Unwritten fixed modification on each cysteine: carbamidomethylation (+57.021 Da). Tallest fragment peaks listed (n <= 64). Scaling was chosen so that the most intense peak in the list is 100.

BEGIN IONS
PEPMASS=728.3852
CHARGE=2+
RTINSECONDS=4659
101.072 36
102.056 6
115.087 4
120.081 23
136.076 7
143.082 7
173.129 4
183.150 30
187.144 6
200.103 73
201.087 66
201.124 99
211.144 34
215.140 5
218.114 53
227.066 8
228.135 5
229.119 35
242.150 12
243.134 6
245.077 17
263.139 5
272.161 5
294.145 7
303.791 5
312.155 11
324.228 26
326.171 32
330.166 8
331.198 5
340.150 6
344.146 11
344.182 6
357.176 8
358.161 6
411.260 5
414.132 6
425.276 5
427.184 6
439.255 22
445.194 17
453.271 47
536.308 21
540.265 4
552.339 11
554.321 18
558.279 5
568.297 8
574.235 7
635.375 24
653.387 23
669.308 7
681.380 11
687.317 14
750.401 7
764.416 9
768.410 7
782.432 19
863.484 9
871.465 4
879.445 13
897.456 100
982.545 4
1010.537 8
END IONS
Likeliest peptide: DIPILETVEDIQA (near certain)
PTMs: none
Theoretical neutral mass: 1454.7504 Da
Source protein: Spectrin alpha chain, non-erythrocytic 1-like (LOC116308157, A0A6P8J9G7)
Residues: 8-20
Precursor neutral mass: 1454.756 Da
Peptide ends: one end was not made by the enzyme
Residues the ladder does not order: D1-I2, V8-E9, Q12-A13
Peaks accounted for: a_2 = 201.12; y_2-18 = 200.10; y_2-17 = 201.09; y_2 = 218.11; internal-PILE = 453.27; imm(Q) = 101.07; b_2 = 229.12; b_3 = 326.17; internal-IPI = 324.23; a_6 = 653.39; b_4 = 439.26; b_7 = 782.43; internal-PILET = 554.32; internal-TVED = 445.19; internal-ETV-18 = 312.16; b_6 = 681.38; internal-VED = 344.15; b_5 = 552.34; b_8-18 = 863.48; b_7-18 = 764.42; b_9 = 1010.54; internal-ETV = 330.17; internal-DIQ = 357.18; internal-EDI-18 = 340.15; internal-LET = 344.18; internal-EDI = 358.16; imm(E) = 102.06; y_3 = 331.20; a_4 = 411.26; a_9 = 982.55

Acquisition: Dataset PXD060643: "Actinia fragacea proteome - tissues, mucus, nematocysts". Source species: Actinia fragacea. Sample conditions: extract: SDT buffer protein extract, trypsin digest. The digest was prepared with trypsin. Mass spectrometer Q Exactive HF, fragmentation HCD.